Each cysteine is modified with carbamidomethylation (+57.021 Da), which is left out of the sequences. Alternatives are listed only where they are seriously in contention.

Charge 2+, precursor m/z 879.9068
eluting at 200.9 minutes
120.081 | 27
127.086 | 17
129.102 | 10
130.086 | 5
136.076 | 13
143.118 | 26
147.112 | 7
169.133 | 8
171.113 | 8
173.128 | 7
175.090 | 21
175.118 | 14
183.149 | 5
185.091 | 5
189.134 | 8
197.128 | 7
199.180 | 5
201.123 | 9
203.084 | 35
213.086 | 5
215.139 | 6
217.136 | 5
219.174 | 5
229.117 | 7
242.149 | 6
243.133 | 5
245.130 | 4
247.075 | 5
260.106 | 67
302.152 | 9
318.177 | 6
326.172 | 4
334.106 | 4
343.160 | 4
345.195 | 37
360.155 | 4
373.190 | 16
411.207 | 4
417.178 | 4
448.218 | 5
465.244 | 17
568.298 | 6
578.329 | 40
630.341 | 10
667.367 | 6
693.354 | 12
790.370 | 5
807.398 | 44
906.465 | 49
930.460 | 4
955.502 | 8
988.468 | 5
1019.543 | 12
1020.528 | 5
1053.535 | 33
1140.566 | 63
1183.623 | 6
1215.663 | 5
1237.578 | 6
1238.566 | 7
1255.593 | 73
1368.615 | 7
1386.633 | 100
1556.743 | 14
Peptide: AMGIMN(deam)SFLNDIFER (prob. 0.99)
Explained intensity: 67%
Bonds covered: 8 of 14
Neutral mass: 1757.799 Da
Stretches of unproven order: A1-M2, L9-E14
What each peak is: 175.12 is y1; 906.47 is y7; 1053.54 is y8; 1140.57 is y9; 1255.59 is y10; 1386.63 is y11; 1556.74 is y13; 203.08 is b2; 260.11 is b3; 373.19 is b4; 1237.58 is y10-H2O; 1238.57 is y10-NH3; 1368.62 is y11-H2O; 175.09 is a2; 345.20 is a4; 143.12 is int GI-CO; 171.11 is int GI; 201.12 is int DI-CO; 217.14 is int IM-CO; 229.12 is int DI; 245.13 is int IM; 247.08 is int MN(deam); 302.15 is int MGI; 334.11 is int MN(deam)S; 343.16 is int LND; 360.16 is int IMN(deam); 417.18 is int GIMN(deam); 120.08 is immonium F

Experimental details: The sample is from Homo sapiens. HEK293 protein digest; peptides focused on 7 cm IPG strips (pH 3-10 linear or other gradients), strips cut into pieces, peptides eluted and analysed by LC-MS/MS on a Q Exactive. Peptides were produced with trypsin as the protease. Precursors were fragmented using HCD.